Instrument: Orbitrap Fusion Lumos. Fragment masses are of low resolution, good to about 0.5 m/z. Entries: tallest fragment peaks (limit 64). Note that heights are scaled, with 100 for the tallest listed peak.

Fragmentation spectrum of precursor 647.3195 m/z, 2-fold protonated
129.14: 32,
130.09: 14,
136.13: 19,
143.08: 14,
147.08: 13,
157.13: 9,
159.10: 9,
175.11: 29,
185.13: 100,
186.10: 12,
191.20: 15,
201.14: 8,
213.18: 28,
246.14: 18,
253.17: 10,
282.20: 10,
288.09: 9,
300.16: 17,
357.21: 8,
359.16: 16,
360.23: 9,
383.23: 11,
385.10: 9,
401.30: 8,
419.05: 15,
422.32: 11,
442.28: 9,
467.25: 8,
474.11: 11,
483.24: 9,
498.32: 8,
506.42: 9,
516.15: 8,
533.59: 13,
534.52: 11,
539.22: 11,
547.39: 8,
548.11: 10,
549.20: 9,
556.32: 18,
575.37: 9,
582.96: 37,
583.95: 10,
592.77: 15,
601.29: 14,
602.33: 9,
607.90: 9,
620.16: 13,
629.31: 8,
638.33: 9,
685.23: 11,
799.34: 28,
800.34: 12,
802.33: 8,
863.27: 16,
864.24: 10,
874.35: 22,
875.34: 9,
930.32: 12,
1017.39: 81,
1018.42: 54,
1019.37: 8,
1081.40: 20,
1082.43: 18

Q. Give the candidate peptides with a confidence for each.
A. IVSMNENM(+15.99)ALR, probability 99%

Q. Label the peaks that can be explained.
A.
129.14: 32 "unassigned",
130.09: 14 "unassigned",
136.13: 19 "unassigned",
143.08: 14 "unassigned",
147.08: 13 "unassigned",
157.13: 9 "y1-H2O+",
159.10: 9 "unassigned",
175.11: 29 "y1+",
185.13: 100 "a2+",
186.10: 12 "unassigned",
191.20: 15 "unassigned",
201.14: 8 "unassigned",
213.18: 28 "b2+",
246.14: 18 "unassigned",
253.17: 10 "unassigned",
282.20: 10 "b3-H2O+",
288.09: 9 "y2+",
300.16: 17 "b3+",
357.21: 8 "unassigned",
359.16: 16 "y3+",
360.23: 9 "unassigned",
383.23: 11 "unassigned",
385.10: 9 "unassigned",
401.30: 8 "unassigned",
419.05: 15 "unassigned",
422.32: 11 "unassigned",
442.28: 9 "unassigned",
467.25: 8 "unassigned",
474.11: 11 "unassigned",
483.24: 9 "unassigned",
498.32: 8 "unassigned",
506.42: 9 "y4+",
516.15: 8 "unassigned",
533.59: 13 "unassigned",
534.52: 11 "unassigned",
539.22: 11 "unassigned",
547.39: 8 "unassigned",
548.11: 10 "unassigned",
549.20: 9 "unassigned",
556.32: 18 "unassigned",
575.37: 9 "unassigned",
582.96: 37 "unassigned",
583.95: 10 "unassigned",
592.77: 15 "unassigned",
601.29: 14 "unassigned",
602.33: 9 "unassigned",
607.90: 9 "unassigned",
620.16: 13 "y5+",
629.31: 8 "unassigned",
638.33: 9 "p-H2O++",
685.23: 11 "unassigned",
799.34: 28 "unassigned",
800.34: 12 "unassigned",
802.33: 8 "unassigned",
863.27: 16 "y7+",
864.24: 10 "y7+ 13C",
874.35: 22 "unassigned",
875.34: 9 "unassigned",
930.32: 12 "unassigned",
1017.39: 81 "unassigned",
1018.42: 54 "unassigned",
1019.37: 8 "unassigned",
1081.40: 20 "y9+",
1082.43: 18 "unassigned"

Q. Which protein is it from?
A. Phosphatidate cytidylyltransferase, mitochondrial (Tamm41, Q3TUH1), residues 140 to 150.

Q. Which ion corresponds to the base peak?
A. The identity of the m/z 185.13 peak is a2+: the first 2 residues (IV), charge 1+, minus CO.

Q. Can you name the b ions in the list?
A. b2 and b3.